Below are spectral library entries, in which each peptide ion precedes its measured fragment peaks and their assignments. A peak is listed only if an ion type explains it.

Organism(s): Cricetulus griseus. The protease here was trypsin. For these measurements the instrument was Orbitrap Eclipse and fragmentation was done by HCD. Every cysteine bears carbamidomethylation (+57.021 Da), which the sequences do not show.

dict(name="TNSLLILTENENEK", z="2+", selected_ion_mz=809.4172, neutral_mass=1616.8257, mzs=[216.10,285.12,303.13,398.20,416.21,511.28,529.30,633.28,642.38,762.33,863.37,976.46,1089.54,1202.61,1402.73], intensities=[0.81,0.34,0.29,0.40,0.21,0.16,0.21,0.22,0.11,0.19,0.70,1.00,0.77,0.69,0.25], ion=["b2","b3-18","b3","b4-18","b4","b5-18","b5","y5","b6","y6","y7","y8","y9","y10","y12"])
Confidence: 0.99

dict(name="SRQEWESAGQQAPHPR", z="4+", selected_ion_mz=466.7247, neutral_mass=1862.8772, mzs=[159.09,272.17,408.72,445.73,473.24,481.25,501.24,506.28,524.77,577.32,580.28,673.33,687.31,816.37,873.43,890.44], intensities=[0.67,0.43,0.14,0.21,0.20,0.16,0.43,1.00,0.22,0.39,0.15,0.81,0.61,0.19,0.23,0.18], ion=["Imm-W","y2","y7-17(2+)","y8(2+)","a4","y9(2+)","b4","y4","y10(2+)","y5","y11-18(2+)","y12-18(2+)","b5","b6","y8-17","y8"])
Confidence: 0.99

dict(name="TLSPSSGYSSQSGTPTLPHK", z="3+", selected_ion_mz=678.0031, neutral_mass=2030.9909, mzs=[157.10,185.09,187.14,201.12,215.14,216.10,235.12,254.11,272.13,284.17,302.17,346.71,363.22,381.22,492.21,494.31,579.24,611.80,612.30,692.41,773.87,775.36,808.38,817.39,850.47,856.91,857.42,865.92,900.43,909.44,919.50,937.51,1152.59,1239.62,1402.68,1633.76], intensities=[0.07,0.06,1.00,0.05,0.44,0.03,0.11,0.03,0.03,0.06,0.16,0.17,0.05,0.47,0.06,0.04,0.05,0.03,0.04,0.45,0.06,0.05,0.05,0.08,0.16,0.05,0.06,0.36,0.09,0.29,0.06,0.26,0.08,0.11,0.04,0.03], ion=["int SP-28","int SP","a2","int LS","b2","int SQ","int PH","int SPS-18","int SPS","y2","b3","y6(2+)","y3-18","y3","int PSSGY","y4","int PSSGYS","y12-17(2+)","b7-18","y6","y15(2+)","b8-18","y16-18(2+)","y16(2+)","y8","y17-18(2+)","y17-17(2+)","y17(2+)","y18-18(2+)","y18(2+)","y9-18","y9","y11","y12","y13","y16"])
Confidence: 0.99